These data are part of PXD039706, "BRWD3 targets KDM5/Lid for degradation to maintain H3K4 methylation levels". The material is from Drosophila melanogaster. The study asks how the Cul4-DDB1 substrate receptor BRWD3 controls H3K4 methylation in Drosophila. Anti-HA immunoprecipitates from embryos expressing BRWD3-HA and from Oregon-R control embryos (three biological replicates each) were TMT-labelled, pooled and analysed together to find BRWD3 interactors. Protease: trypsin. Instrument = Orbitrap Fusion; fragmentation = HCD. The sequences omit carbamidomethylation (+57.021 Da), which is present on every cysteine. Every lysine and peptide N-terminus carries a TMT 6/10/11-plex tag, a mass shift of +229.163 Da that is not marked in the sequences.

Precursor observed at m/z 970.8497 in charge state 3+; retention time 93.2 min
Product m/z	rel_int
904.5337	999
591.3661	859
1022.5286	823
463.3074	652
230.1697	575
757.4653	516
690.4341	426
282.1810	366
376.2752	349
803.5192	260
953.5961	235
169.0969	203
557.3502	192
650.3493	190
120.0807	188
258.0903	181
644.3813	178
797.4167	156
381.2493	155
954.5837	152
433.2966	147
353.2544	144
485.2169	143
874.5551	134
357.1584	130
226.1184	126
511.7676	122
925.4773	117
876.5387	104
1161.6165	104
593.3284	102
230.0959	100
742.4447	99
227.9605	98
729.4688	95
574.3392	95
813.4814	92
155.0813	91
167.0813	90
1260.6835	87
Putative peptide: VLDSLFPCVQGGTTAIPGAFGCGK [secure]
Elemental formula: C124[13C]8H210N30[15N]2O37S2
Monoisotopic mass: 2909.5185 Da
Error: +3.0 ppm
Intensity explained: 63%
Marked peaks: {"y1 +K": 376.2752, "y2 +G": 433.2966, "y3 +C": 593.3284, "y4 +G": 650.3493, "y5 +F": 797.4167, "y7 +GA": 925.4773, "y8 +P": 1022.5286, "y8^2": 511.7676, "b3 +VLD": 557.3502, "b4 +S": 644.3813, "b5 +L": 757.4653, "b6 +F": 904.5337, "b8 +PC": 1161.6165, "b9 +V": 1260.6835, "a5": 729.4688, "a6": 876.5387, "internal PG": 155.0813, "internal PGA": 226.1184, "internal PC-CO": 230.0959, "internal PC": 258.0903, "internal AIP": 282.1810, "internal PCV": 357.1584, "internal PCVQ": 485.2169, "immonium F": 120.0807, "cleaved tag": 230.1697}